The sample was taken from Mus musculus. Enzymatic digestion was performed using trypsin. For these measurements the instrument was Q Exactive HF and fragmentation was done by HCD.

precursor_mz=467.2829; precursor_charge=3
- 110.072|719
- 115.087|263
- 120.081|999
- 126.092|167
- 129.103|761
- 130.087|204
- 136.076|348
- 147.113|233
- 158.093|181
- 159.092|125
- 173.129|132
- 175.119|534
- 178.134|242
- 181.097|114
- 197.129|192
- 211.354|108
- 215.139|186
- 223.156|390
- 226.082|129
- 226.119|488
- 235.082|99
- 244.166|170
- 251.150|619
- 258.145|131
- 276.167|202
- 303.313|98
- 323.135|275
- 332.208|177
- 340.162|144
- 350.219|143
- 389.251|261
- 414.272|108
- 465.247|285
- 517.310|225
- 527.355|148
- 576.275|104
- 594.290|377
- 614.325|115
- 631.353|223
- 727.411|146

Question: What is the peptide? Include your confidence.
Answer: KLTALEINQITR (near certain, 99%)

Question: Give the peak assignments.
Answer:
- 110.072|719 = ?
- 115.087|263 = ?
- 120.081|999 = ?
- 126.092|167 = ?
- 129.103|761 = ?
- 130.087|204 = ?
- 136.076|348 = ?
- 147.113|233 = ?
- 158.093|181 = y(1)-17
- 159.092|125 = ?
- 173.129|132 = ?
- 175.119|534 = y(1)
- 178.134|242 = ?
- 181.097|114 = ?
- 197.129|192 = ?
- 211.354|108 = ?
- 215.139|186 = ?
- 223.156|390 = ?
- 226.082|129 = ?
- 226.119|488 = ?
- 235.082|99 = ?
- 244.166|170 = ?
- 251.150|619 = ?
- 258.145|131 = ?
- 276.167|202 = y(2)
- 303.313|98 = ?
- 323.135|275 = ?
- 332.208|177 = ?
- 340.162|144 = ?
- 350.219|143 = ?
- 389.251|261 = y(3)
- 414.272|108 = b(4)
- 465.247|285 = ?
- 517.310|225 = y(4)
- 527.355|148 = b(5)
- 576.275|104 = ?
- 594.290|377 = ?
- 614.325|115 = y(5)-17
- 631.353|223 = y(5)
- 727.411|146 = y(6)-17